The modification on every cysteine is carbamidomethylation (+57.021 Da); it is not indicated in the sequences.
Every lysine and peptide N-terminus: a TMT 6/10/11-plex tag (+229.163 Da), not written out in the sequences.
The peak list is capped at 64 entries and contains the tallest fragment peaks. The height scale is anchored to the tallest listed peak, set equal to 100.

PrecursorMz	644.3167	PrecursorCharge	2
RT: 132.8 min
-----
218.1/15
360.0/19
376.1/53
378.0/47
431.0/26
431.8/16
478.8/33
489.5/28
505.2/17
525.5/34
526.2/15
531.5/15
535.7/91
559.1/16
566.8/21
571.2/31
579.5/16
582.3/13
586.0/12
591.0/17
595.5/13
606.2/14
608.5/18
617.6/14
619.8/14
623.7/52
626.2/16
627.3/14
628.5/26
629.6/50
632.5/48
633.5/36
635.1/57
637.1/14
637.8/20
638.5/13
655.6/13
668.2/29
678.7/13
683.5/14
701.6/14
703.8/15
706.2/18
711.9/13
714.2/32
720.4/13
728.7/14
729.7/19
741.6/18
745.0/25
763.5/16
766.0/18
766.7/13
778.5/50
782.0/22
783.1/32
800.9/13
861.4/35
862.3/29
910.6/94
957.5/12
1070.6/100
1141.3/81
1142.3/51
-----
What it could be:
  LTDFGFCAQ (confidence 0.99)
Modified residues: only the fixed ones
Formula: C55[13C]4H87N12[15N]O17S
Mass error: +1.6 ppm
Bond coverage: 5 of 8
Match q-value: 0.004
Neutral mass: 1286.619 Da
Ion assignments: {"218.1": "y2+", "378.0": "y3+", "525.5": "y4+", "531.5": "a3+", "559.1": "b3+", "582.3": "y5+", "635.1": "prec-H2O++", "763.5": "b5+", "910.6": "b6+", "1070.6": "b7+"}

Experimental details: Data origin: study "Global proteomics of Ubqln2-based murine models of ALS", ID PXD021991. Organisms in this study: Homo sapiens and Mus musculus. Sample details: material: hippocampus; tmt channels: Ubqln2 knockout and wild type littermates mixed; method: TMT10-plex SPS-MS3, Orbitrap Fusion; fraction: 11. The digestion used trypsin. Fragmentation type: CID. Low-resolution MS/MS; allow 0.5 m/z on fragment masses.